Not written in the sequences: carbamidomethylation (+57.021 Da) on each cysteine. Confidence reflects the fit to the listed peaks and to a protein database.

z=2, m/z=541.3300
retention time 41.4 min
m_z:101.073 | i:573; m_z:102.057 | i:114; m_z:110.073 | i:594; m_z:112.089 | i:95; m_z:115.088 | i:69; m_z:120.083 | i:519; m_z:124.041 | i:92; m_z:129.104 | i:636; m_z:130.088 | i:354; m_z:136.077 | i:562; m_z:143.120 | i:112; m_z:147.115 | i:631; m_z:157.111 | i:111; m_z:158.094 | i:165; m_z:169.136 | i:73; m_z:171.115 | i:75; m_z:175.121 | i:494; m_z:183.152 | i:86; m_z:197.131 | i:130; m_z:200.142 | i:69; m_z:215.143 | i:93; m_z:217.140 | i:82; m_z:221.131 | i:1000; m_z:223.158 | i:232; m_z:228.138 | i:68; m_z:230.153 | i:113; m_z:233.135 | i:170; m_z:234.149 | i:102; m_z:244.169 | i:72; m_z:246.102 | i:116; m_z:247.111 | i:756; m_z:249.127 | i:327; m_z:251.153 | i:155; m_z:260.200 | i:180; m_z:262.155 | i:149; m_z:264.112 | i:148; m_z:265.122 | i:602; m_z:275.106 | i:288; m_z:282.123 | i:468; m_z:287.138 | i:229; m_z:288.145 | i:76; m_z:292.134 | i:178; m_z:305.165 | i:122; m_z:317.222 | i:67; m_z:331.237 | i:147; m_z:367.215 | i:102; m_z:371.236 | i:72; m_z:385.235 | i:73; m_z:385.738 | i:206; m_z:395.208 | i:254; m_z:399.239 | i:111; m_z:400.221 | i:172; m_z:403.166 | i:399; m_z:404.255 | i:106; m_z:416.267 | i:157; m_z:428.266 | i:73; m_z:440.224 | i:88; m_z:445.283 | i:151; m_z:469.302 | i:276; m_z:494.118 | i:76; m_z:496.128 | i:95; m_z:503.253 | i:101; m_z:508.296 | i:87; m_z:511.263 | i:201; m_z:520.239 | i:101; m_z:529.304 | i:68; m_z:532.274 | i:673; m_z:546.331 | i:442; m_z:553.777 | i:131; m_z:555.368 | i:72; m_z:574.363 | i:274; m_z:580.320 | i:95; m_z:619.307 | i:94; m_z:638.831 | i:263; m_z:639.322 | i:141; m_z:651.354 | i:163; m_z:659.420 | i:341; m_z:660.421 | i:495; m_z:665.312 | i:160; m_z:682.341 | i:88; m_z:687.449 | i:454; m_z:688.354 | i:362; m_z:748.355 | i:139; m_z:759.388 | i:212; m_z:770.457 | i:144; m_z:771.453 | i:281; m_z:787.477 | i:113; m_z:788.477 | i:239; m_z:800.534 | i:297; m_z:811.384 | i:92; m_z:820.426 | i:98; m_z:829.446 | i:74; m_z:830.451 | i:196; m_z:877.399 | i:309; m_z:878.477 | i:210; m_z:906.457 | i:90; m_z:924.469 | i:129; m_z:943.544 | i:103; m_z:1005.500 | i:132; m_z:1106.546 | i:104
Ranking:
- GSHLIGISGIK, confident
Elemental formula: C48H84N14O14
Calculated monoisotopic mass: 1080.6291 Da
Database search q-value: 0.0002
Protein: tRNA(Ile)-lysidine synthase (tilS, A0AAW9JWH2)
Protein's organism: Carnobacterium maltaromaticum
Marked peaks:
129.104: y1-H2O
147.115: y1
110.073: Imm-H
282.123: b3
687.449: y7
130.088: y1-NH3
800.534: y8
469.302: y9^2+
574.363: y6
395.208: b4
260.200: y2
264.112: b3-H2O
404.255: y4
367.215: a4
508.296: b5
317.222: y3
Probable co-eluting peptide: TFVGLTKEEVEESR, 3+, precursor 541.95. Ions: y1 175.121, b2 249.127, y2 262.155, y4 520.239, y6 748.355, y7 877.399, y8 1005.500, y9 1106.546

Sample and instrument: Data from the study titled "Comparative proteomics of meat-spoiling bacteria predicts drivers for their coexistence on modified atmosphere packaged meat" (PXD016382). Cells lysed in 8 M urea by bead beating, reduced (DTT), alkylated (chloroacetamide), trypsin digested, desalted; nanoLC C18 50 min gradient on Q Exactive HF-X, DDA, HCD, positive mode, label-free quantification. Conditions of this sample: material: bacterial cells; medium: meat simulation medium; time: exponential growth phase. The peptides result from digestion with trypsin. Fragment spectra were generated by HCD and measured on Q Exactive HF-X.